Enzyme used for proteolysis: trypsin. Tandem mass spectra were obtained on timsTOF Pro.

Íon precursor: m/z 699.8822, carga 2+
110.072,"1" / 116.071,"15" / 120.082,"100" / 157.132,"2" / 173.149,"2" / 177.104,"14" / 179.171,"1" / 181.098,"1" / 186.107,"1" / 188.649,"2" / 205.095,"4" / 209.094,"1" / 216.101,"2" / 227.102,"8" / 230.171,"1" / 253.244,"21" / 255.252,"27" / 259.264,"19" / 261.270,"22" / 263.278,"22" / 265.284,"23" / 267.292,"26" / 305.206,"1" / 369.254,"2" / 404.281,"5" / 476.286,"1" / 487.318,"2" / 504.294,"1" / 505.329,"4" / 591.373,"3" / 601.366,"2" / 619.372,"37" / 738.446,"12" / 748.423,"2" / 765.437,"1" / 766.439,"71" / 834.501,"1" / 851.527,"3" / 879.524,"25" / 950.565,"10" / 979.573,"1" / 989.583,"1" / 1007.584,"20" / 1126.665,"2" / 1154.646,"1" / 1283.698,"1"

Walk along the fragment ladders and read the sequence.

Taking the precursor at m/z 699.8822 with its charge of 2+, we get a neutral mass of 1397.750 Da.

b ladder from the N-terminus, baseline proton = 1.007:
b1 404.281: +403.274 = V with the terminal +304.21
b2 505.329: +101.048 = T
b3 619.372: +114.043 = N
b4 766.439: +147.067 = F
b5 879.524: +113.085 = L/I
b6 950.565: +71.041 = A
b7 1007.584: +57.019 = G
b8 1154.646: +147.062 = F
b9 1283.698: +129.052 = E
Delta (MH+ - H2O - last b): 97.05 = P

The matched peptide is [TMTpro]-VTNFLAGFEP, calculated mass 1397.752 Da. Caveat: nothing in these steps tells L from I.

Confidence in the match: almost certain
Fragment matches: imm F = 120.082, b4+ = 766.439, b3+ = 619.372, b5+ = 879.524, b7+ = 1007.584, y1+ = 116.071, a4+ = 738.446, b6+ = 950.565, y2-H2O+ = 227.102, b1+ = 404.281, internal GF = 205.095, b2+ = 505.329, a5+ = 851.527, a3+ = 591.373, b3-H2O+ = 601.366, b4-H2O+ = 748.423, b2-H2O+ = 487.318, b8+ = 1154.646, b7-H2O+ = 989.583, b9+ = 1283.698